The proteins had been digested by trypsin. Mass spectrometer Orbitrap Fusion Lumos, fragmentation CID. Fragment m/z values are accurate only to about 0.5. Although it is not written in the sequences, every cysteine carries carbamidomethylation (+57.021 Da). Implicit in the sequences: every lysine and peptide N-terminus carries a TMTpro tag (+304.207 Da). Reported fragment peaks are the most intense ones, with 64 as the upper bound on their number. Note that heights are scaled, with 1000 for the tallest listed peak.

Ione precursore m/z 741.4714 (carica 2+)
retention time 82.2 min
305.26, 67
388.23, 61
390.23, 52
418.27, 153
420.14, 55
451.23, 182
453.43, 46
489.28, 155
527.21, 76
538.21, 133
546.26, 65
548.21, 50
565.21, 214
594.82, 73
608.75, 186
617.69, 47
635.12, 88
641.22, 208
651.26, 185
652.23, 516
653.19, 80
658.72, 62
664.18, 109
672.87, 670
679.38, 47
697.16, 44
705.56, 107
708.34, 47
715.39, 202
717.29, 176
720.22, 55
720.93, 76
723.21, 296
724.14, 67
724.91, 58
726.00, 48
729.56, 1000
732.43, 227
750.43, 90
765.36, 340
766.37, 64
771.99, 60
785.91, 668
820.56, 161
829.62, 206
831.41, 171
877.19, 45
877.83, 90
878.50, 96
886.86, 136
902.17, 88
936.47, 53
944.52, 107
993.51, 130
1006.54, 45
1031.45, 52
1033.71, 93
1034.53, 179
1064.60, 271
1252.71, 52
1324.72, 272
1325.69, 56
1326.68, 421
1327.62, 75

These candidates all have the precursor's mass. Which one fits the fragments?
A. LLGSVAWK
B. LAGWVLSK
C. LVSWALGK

Best fit: B

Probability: 99%
Annotated peaks:
390.23	a1
418.27	b1
451.23	y1
489.28	b2
538.21	y2
546.26	b3
651.26	y3
750.43	y4
831.41	b5
936.47	y5
944.52	b6
993.51	y6
1031.45	b7
1064.60	y7